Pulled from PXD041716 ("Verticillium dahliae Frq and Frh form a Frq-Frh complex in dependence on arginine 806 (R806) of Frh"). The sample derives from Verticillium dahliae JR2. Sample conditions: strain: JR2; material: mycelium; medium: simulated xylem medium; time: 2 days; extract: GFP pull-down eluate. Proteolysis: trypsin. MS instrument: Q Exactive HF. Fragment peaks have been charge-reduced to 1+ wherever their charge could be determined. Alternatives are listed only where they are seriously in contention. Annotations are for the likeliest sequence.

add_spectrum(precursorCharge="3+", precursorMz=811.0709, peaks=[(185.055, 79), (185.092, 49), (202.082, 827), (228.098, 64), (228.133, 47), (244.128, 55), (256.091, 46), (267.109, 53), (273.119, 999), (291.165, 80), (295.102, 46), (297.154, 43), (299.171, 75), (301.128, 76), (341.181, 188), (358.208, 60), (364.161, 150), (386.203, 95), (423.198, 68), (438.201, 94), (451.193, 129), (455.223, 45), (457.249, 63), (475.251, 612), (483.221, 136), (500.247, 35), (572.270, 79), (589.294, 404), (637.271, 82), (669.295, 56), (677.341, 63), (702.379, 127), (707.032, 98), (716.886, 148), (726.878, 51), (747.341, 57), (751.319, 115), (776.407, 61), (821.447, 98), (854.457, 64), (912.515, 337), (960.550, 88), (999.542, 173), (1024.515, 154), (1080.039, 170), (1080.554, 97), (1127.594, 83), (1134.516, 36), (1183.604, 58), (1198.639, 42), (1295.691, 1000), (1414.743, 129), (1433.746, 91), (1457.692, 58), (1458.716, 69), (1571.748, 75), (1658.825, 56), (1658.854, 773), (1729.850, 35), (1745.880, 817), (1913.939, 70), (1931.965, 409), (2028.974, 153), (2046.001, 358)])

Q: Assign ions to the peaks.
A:
y3	291.165
y5	475.251
y6	589.294
y7	702.379
y9	912.515
y10	999.542
y11	1127.594
y12	1198.639
y13	1295.691
y14++	716.886
y16	1658.854
y17	1745.880
y18	1931.965
y19	2046.001
y20++	1080.039
b2	202.082
b3	273.119
b4	386.203
b5	500.247
b16	1729.850
y6-NH3	572.270
y14-H2O	1414.743
y18-H2O	1913.939
y19-NH3	2028.974
b2-NH3	185.055
b3-NH3	256.091
b5-NH3	483.221
b6-NH3	669.295
a4	358.208
internal SP	185.092
internal LN	228.133
internal EH	267.109
internal PAQ	297.154
internal NAL	299.171
internal NW	301.128
internal PEH	364.161
internal SPEH	451.193

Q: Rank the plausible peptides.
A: SNALNWSPEHPAQSPLINPSGSK
Match probability: 0.99

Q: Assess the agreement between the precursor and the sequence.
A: The m/z should be 811.0715 in theory, so the error is -0.8 ppm.

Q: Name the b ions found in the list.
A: b2, b3, b4, b5 and b16.